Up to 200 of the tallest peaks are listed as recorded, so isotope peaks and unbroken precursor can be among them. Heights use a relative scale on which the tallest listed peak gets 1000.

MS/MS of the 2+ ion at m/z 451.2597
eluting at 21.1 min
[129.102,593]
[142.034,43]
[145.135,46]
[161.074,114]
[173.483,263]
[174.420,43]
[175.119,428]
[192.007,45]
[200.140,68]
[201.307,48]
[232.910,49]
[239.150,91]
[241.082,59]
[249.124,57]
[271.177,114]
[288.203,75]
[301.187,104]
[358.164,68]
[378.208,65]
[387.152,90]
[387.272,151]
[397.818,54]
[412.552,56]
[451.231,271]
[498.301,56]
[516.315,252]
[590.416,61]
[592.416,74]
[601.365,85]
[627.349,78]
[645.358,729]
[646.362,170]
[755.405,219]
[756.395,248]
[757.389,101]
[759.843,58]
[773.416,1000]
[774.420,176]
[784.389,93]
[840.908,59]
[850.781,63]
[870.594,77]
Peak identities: 175.119 y1, 239.150 b2-H2O, 249.124 b4-H2O²⁺, 271.177 y2-NH3, 288.203 y2, 358.164 int. EEV, 378.208 y6-H2O²⁺, 387.152 int. QEE, 387.272 y3, 498.301 y4-H2O, 516.315 y4, 627.349 y5-H2O, 645.358 y5, 646.362 y5 M+1, 755.405 y6-H2O, 756.395 y6-NH3, 773.416 y6, 774.420 y6 M+1
Best match: KQEEVLR - 99%
Mods: none; Mass error: +2.2 ppm; Explained intensity: 62%; Backbone bonds with an ion: 6 of 6; Protein match: Endoribonuclease Dicer (DICER1, Q9UPY3); Neutral mass: 900.505 Da; Order taken from the database: none

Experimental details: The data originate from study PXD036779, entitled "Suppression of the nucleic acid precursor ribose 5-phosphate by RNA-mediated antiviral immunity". Organism of origin: Homo sapiens. The study asks how the antiviral kinase PKR changes host glucose metabolism, and proposes that it phosphorylates and inhibits ribose 5-phosphate isomerase A (RPIA). In this proteomics part, split-Venus-tagged RPIA was co-expressed in PKR-suppressed HEK293 cells with either wild-type PKR or kinase-dead PKR (K296R). Complexes were captured by GFP-Trap to map phosphorylated residues. Sample details: strain: HEK293 (PKR suppressed); material: cells; time: 48 h after transfection; extract: GFP-Trap pull-down, tryptic digest. Proteins were digested with trypsin. Instrument: Orbitrap Fusion.